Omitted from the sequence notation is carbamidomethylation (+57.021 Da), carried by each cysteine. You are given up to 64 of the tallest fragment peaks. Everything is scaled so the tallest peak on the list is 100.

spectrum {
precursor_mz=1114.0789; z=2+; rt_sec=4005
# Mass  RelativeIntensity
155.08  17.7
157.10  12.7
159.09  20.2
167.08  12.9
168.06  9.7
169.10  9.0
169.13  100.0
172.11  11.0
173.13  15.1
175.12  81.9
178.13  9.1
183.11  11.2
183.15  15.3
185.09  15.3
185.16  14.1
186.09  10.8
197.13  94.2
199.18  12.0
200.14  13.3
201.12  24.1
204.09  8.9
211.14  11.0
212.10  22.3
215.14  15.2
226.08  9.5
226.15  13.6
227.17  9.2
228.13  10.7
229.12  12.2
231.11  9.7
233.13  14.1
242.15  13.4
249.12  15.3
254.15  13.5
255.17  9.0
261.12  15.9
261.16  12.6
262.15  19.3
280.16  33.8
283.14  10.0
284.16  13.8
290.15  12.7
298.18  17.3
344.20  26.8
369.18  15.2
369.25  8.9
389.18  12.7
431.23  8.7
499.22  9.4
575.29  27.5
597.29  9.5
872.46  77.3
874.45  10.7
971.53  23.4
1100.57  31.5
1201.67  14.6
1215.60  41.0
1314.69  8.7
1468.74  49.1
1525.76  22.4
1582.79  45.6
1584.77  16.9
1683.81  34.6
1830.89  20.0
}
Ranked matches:
  LSPVFTGGPGVDEVPSIWVDR, 99%
Modifications: none; Elemental formula: C102H155N25O31; Theoretical neutral mass: 2226.1321 Da; Explained intensity: 73%; Bond coverage: 14 of 20; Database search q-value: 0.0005
Annotation: 169.13 is int PV-CO | 197.13 is int PV | 175.12 is y1+ | 872.46 is y7+ | 1468.74 is y13+ | 1582.79 is y15+ | 1215.60 is y10+ | 1683.81 is y16+ | 280.16 is b3-H2O+ | 1100.57 is y9+ | 575.29 is y4+ | 344.20 is int PVF | 201.12 is b2+ | 971.53 is y8+ | 1525.76 is y14+ | 212.10 is int GGP | 159.09 is imm W | 1830.89 is y17+ | 155.08 is int GP | 298.18 is b3+ | 185.09 is int SP | 249.12 is int FT | 369.18 is int PGVD | 173.13 is a2+ | 284.16 is int SPV | 254.15 is int PGV | 167.08 is int SP-H2O | 290.15 is y2+ | 157.10 is int GV | 229.12 is int EV | 183.11 is b2-H2O+ | 231.11 is int FT-H2O | 597.29 is int PGVDEV | 431.23 is int SPVF

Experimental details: Proteolysis was carried out with trypsin. Fragment ions were generated by HCD.